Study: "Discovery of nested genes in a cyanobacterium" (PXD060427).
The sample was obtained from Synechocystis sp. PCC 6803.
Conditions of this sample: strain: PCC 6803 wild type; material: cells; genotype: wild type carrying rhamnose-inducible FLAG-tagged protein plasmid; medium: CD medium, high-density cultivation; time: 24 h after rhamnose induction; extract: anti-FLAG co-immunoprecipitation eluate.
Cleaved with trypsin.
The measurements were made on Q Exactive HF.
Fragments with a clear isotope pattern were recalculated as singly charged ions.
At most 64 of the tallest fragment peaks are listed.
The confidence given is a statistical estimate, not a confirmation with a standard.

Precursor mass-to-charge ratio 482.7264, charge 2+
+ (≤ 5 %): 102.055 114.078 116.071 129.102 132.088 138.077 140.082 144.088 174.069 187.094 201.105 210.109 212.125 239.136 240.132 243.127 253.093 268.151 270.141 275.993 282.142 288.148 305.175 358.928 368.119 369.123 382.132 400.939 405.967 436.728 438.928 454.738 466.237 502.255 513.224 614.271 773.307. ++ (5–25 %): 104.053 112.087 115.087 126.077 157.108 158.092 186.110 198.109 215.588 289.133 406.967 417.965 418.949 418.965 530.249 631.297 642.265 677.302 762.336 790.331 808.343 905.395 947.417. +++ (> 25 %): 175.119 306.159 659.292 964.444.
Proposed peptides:
* RMNQEMR (99%)
Modifications: none | Chemical formula: C36H65N15O12S2 | Monoisotopic mass: 963.4379 Da | Protein: Ferredoxin--NADP reductase (petH, Q55318) | Protein positions: 55-61 | Measured neutral mass: 963.438 Da | Residues whose order the peaks leave open: N3-Q4
Ion assignments:
102.055 immonium E
104.053 immonium M
112.087 immonium R-NH3
157.108 y1-H2O
158.092 y1-NH3
175.119 y1
270.141 b2-H2O
288.148 b2
289.133 y2-NH3
306.159 y2
502.255 a4
513.224 b4-NH3
530.249 b4
631.297 a5
642.265 b5-NH3
659.292 b5
677.302 y5
762.336 a6
773.307 b6-NH3
790.331 b6
808.343 y6
964.444 p